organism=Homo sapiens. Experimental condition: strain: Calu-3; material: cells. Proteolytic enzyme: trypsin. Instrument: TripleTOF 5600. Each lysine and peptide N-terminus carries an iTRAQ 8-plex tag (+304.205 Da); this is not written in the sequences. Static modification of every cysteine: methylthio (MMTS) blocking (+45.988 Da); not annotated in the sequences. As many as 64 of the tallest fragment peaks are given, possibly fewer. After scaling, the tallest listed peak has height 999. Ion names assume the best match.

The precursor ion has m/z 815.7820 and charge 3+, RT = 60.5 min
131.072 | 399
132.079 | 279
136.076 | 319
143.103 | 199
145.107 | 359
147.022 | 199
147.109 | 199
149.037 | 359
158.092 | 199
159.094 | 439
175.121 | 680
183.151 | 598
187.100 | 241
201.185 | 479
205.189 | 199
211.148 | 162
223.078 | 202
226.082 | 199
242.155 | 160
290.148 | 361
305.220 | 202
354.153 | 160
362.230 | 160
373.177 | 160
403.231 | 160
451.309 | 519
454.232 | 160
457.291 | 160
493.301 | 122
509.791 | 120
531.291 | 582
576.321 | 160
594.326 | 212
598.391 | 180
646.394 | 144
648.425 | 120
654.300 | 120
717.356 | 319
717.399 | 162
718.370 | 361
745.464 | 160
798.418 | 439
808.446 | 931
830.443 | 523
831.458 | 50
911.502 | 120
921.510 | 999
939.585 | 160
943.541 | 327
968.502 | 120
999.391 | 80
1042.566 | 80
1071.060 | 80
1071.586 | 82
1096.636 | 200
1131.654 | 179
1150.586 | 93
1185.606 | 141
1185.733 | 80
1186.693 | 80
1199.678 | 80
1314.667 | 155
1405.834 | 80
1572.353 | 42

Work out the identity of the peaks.
158.092 = y1-NH3, 159.094 = immonium W, 175.121 = y1, 290.148 = y2, 403.231 = y3, 454.232 = int PIEN, 493.301 = b2, 531.291 = y4, 576.321 = b3-H2O, 717.356 = y5, 808.446 = b5, 830.443 = y6, 921.510 = b6, 943.541 = y7, 968.502 = y16-NH3++, 1071.586 = y8, 1131.654 = b8, 1314.667 = y10

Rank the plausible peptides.
TSTVDLPIENQLLWQIDR
Certainty: 99%

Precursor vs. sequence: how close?
Calculation gives m/z 815.7812, hence an error of +1.0 ppm.

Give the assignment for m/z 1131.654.
The peak at m/z 1131.654 is b8: the first 8 residues (TSTVDLPI), charge 1+.

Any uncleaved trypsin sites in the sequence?
No.

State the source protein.
Heat shock 70 kDa protein 4 (HSPA4, P34932), residues 574 to 591.